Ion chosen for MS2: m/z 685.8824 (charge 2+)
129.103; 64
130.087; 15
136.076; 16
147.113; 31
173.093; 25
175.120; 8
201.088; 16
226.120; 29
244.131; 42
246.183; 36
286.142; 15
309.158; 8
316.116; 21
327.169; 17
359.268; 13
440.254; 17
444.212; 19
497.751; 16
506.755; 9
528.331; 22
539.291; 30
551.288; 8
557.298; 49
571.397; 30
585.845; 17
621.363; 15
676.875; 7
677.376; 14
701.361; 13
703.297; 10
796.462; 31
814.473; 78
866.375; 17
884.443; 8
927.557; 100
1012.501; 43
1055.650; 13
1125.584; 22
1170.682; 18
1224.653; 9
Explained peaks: none
Match: no confident match

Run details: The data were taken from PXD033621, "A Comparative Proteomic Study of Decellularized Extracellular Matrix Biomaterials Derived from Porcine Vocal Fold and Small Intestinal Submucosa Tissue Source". Material from Sus scrofa was analysed. Peptides were generated by digestion with trypsin. Instrument used: Orbitrap Fusion.